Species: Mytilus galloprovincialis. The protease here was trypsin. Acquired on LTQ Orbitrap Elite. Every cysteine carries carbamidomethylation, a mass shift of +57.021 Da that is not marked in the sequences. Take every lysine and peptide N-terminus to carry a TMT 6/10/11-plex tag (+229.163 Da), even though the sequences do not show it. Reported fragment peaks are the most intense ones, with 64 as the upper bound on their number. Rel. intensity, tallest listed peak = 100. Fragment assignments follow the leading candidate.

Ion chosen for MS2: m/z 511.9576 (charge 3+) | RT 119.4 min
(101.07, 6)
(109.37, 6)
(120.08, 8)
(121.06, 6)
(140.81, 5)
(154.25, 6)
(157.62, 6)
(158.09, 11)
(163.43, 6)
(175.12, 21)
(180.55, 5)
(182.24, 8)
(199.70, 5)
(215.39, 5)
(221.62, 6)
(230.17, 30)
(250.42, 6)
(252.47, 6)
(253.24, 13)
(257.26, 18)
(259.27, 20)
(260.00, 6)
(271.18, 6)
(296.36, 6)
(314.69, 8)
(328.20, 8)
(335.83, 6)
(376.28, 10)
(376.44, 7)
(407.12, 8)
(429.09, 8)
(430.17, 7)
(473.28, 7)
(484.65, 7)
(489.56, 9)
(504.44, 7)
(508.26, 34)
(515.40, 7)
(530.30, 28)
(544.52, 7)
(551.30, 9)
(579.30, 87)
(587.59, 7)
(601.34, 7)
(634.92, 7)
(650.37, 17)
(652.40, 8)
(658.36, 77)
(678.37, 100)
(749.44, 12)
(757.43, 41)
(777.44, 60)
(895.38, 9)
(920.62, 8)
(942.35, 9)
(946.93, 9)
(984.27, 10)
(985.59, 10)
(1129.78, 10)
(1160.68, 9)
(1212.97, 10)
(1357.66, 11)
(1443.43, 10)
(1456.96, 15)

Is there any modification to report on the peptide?
No modification to report.

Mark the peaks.
175.12 y1+, 473.28 y5+, 530.30 y6+, 601.34 y7+, 658.36 y8+, 757.43 y9+, 508.26 b2+, 579.30 b3+, 678.37 b4+, 777.44 b5+, 158.09 y1-NH3+, 271.18 y2-NH3+, 328.20 y3-NH3+, 551.30 a3+, 650.37 a4+, 749.44 a5+, 230.17 cleaved tag

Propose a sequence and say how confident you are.
1. YDAVVVGAGGAGLR (prob. 0.99)

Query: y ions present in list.
y1, y5, y6, y7, y8 and y9.

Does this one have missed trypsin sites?
No, none.

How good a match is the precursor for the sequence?
The deviation from the calculated m/z of 511.9577 is -0.3 ppm.